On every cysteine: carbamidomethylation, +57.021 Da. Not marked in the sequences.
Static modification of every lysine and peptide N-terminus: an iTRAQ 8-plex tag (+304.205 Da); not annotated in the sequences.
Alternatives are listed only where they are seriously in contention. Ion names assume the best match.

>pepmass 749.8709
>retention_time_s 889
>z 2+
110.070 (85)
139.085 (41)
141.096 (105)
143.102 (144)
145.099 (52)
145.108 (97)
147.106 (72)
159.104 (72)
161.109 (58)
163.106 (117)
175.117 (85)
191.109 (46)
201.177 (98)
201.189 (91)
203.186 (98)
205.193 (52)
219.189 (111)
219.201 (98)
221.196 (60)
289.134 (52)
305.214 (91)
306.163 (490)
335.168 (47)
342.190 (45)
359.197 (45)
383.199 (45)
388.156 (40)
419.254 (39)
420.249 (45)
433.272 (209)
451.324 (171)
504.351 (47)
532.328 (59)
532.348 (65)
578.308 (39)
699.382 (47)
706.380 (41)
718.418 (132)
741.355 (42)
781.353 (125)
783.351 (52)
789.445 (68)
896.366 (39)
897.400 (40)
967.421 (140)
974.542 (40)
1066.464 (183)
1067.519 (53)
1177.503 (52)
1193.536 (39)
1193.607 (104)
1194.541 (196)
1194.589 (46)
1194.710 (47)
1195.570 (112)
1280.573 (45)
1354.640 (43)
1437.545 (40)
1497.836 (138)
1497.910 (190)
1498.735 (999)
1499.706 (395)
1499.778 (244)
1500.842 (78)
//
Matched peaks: {"175.117": "y1 +R", "306.163": "y2 +M", "781.353": "y7", "896.366": "y8 +D", "967.421": "y9 +A", "1066.464": "y10 +V", "433.272": "b1 +Q", "532.348": "b2 +V", "718.418": "b4 +AD", "789.445": "b5 +A", "1193.607": "b9", "289.134": "y2-17", "504.351": "a2", "741.355": "precursor-17^2", "1498.735": "precursor", "305.214": "intact tag"}
First choice: QVADAMSADMR
Assignment confidence: 99%
Elemental formula: C53[13C]7H103N18[15N]O21S2; Theoretical neutral mass: 1497.7223 Da; Mass error: +3.3 ppm; Matched intensity: 42%; Bonds covered: 7 of 10; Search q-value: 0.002; Species: Arachis hypogaea; Measured neutral mass: 1497.727 Da; Residues the ladder does not order: M6-D9

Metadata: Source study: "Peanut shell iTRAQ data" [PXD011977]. The material is from Arachis hypogaea. Conditions of this sample: run type: fraction series; material: shell; extract: high-pH reversed-phase peptide fraction; itraq channels: mixed treatment conditions. For digestion, trypsin was used. Data acquired on TripleTOF 5600.